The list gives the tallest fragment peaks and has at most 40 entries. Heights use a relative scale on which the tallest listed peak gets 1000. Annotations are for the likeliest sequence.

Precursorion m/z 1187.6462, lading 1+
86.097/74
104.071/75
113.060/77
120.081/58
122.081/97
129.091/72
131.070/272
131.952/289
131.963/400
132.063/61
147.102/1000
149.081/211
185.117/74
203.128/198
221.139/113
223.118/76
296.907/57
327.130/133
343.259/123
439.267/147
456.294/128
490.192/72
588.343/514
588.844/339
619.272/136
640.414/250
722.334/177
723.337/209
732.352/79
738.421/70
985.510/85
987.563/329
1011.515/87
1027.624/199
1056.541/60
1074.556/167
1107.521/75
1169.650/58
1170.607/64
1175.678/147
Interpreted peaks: y9 at 987.563 | y6 at 640.414 | b6 at 619.272 | y4 at 456.294 | b9 at 985.510 | b7 at 732.352 | L/I immonium at 86.097 | p-NH3 at 1170.607 | b10 at 1056.541 | F immonium at 120.081
Interpretation: AEAFEAIPRAL (99%)
Modifications: none
Elemental formula: C54H86N14O16
Theoretical neutral mass: 1186.6346 Da
Error: +3.6 ppm
Species: Homo sapiens

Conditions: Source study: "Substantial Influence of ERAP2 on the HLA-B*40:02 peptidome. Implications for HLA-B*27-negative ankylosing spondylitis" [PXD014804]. The sample was taken from Homo sapiens. Recorded for this sample: strain: HMy2.C1R transfected with HLA-B*40:02; material: B lymphoblastoid cells; extract: HLA class I-bound peptides (W6/32 immunoaffinity, acid elution). Digestion: none; peptides measured without protease treatment. Fragmentation was carried out by HCD, with Q Exactive as the instrument.